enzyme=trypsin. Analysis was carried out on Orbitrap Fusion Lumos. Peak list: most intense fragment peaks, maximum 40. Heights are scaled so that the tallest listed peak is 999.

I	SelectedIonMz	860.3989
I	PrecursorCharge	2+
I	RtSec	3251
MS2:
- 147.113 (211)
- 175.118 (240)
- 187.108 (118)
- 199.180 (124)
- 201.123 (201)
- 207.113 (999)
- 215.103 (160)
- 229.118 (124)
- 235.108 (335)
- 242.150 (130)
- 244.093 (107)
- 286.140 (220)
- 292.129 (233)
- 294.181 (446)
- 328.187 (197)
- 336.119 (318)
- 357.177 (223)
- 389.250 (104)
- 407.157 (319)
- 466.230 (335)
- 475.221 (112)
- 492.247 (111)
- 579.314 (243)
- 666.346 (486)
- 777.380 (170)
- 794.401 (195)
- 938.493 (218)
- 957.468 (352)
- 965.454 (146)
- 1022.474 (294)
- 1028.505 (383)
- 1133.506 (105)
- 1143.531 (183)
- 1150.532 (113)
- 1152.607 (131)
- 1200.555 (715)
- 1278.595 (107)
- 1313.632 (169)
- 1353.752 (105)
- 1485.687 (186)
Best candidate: AYGN[Deamidated]LGN[Deamidated]AYQSLGDFK [0.99]
Calculated mass: 1718.7788 Da
Explained intensity: 75%
Peak labels: y1 (147.113), int(SL) (201.123), a2 (207.113), int(N[Deamidated]L) (229.118), b2 (235.108), int(GN[Deamidated]A) (244.093), int(GN[Deamidated]L) (286.140), b3 (292.129), y2 (294.181), int(YGN[Deamidated]) (336.119), int(LGN[Deamidated]A) (357.177), b4 (407.157), y4 (466.230), int(YQSL) (492.247), y5 (579.314), y6 (666.346), y7-NH3 (777.380), y7 (794.401), y8 (957.468), y9 (1028.505), y10 (1143.531), y11 (1200.555), y12 (1313.632), y14 (1485.687)